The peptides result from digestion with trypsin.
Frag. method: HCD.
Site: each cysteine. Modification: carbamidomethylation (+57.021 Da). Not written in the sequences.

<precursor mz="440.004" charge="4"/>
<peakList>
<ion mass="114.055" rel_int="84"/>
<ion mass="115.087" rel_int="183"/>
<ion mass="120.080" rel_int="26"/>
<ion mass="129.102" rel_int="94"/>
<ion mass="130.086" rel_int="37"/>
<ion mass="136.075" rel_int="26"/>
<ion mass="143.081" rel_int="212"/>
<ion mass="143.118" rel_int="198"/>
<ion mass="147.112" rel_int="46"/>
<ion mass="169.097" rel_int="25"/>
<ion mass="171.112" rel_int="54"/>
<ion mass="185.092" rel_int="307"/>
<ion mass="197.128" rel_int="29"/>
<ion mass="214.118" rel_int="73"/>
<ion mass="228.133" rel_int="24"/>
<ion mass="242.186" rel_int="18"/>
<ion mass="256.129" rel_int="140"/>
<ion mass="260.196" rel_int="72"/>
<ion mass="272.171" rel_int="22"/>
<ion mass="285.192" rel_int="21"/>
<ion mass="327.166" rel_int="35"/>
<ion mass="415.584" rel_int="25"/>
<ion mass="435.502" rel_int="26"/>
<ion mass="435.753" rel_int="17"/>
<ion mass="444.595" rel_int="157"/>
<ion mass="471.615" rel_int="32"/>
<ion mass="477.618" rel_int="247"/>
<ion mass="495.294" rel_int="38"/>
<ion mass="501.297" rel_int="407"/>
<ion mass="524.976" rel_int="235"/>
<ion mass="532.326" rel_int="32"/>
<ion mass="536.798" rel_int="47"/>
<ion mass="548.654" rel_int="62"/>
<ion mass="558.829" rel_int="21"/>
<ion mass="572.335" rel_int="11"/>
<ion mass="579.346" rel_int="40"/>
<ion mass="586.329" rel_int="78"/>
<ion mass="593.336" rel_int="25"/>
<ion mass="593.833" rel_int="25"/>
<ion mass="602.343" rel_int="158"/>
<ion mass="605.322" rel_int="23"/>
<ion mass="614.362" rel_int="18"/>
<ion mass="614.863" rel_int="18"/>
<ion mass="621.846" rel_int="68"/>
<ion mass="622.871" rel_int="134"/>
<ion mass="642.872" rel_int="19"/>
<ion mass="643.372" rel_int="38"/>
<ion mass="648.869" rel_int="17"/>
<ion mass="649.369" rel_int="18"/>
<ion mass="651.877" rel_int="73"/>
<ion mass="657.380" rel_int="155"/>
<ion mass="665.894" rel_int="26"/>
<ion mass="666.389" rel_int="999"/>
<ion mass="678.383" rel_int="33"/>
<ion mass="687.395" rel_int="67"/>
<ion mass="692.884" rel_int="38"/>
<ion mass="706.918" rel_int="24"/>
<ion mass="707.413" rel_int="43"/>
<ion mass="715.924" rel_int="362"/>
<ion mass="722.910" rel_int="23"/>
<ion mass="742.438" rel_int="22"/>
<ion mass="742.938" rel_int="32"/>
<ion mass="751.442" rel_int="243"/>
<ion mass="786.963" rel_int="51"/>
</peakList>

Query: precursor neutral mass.
Take the m/z, subtract 1.00728, multiply what remains by 4, and you get 1755.987 Da.

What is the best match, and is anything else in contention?
(+42.01)-AAAAVSSAKRSLRGELK
Assignment confidence: high
Competing matches: n/a

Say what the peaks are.
b1+ = 114.06, int(AA-CO) = 115.09, y1-H2O+ = 129.10, y1-NH3+ = 130.09, int(AA) = 143.08, int(AV-CO) = 143.12, y1+ = 147.11, int(AV) = 171.11, b2+ = 185.09, int(AAA) = 214.12, a3+ = 228.13, y2-H2O+ = 242.19, b3+ = 256.13, y2+ = 260.20, b4+ = 327.17, y11+++ = 415.58, prec-H2O++++ = 435.50, prec-NH3++++ = 435.75, y12+++ = 444.60, y13+++ = 477.62, y14+++ = 501.30, y15+++ = 524.98, y16+++ = 548.65, y11-NH3++ = 614.36, y11-NH3++ isotope = 614.86, y11++ = 622.87, y12-H2O++ = 657.38, y12++ = 666.39, y13-H2O++ = 706.92, y13-NH3++ = 707.41, y13++ = 715.92, y14-H2O++ = 742.44, y14-H2O++ isotope = 742.94, y14++ = 751.44, y15++ = 786.96

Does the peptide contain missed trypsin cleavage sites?
3, C-terminal to K9, R10 and R13.